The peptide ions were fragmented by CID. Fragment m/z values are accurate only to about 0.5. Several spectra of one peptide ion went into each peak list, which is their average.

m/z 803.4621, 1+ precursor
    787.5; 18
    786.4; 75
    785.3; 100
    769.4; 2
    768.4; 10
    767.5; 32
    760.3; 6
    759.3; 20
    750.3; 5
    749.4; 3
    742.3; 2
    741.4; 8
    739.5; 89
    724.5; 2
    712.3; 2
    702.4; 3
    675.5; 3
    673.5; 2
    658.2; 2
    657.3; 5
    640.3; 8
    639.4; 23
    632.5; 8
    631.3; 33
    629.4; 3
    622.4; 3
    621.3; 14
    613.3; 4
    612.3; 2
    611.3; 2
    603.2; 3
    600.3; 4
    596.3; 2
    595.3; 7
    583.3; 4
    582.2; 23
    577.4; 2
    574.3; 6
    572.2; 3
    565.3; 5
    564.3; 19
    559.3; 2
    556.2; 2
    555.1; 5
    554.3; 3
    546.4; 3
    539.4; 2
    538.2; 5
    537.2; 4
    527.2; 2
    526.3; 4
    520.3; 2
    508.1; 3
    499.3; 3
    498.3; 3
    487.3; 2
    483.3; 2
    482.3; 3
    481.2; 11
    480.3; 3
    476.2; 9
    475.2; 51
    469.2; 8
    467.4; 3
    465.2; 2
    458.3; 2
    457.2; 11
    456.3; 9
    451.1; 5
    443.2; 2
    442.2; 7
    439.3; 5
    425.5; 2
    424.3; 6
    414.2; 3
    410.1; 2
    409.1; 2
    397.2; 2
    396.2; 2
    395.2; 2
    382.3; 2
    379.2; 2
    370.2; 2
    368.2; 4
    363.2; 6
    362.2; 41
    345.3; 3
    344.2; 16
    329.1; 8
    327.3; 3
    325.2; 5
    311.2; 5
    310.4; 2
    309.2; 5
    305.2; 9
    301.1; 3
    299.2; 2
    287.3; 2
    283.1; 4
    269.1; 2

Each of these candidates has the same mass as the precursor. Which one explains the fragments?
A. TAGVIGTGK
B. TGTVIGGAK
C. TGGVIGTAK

TAGVIGTGK (A).

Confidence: 99%
Fragment matches: 305.2 -> y3 | 344.2 -> y4-H2O | 362.2 -> y4 | 363.2 -> y4 iso1 | 457.2 -> y5-H2O | 458.3 -> y5-H2O iso1 | 475.2 -> y5 | 476.2 -> y5 iso1 | 481.2 -> b6-H2O | 482.3 -> b6-H2O iso1 | 582.2 -> b7-H2O | 583.3 -> b7-H2O iso1 | 631.3 -> y7 | 639.4 -> b8-H2O | 640.3 -> b8-H2O iso1 | 785.3 -> precursor-H2O